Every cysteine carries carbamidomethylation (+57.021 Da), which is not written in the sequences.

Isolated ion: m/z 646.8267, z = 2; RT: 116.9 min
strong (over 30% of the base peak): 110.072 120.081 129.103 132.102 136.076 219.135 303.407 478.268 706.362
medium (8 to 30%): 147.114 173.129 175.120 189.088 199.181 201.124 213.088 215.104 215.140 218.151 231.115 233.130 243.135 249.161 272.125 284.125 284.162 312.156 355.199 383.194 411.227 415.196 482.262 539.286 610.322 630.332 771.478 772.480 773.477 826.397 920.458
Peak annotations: 132.102 = y1, 219.135 = y2, 284.125 = b3, 383.194 = b4, 482.262 = b5, 610.322 = b6, 826.397 = b8, 201.124 = y2-H2O, 355.199 = a4, 312.156 = internal PDV, 411.227 = internal PDVV, 539.286 = internal PDVVQ, 120.081 = imm F
Possible peptides:
1. APDVVQSEFTSL (99%)
Chemical formula: C57H89N13O21; Calculated monoisotopic mass: 1291.6296 Da; Backbone bonds with an ion: 7 of 11; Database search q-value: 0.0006; From protein: Large ribosomal subunit protein mL41 (mRpL41, Q7JZM8); Position in protein: 103-114; Protein's organism: Drosophila melanogaster; Precursor neutral mass: 1291.639 Da

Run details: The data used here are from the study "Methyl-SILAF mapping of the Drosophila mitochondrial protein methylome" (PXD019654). The biological source of the sample is Drosophila melanogaster. Protease: trypsin. The data were collected using HCD fragmentation.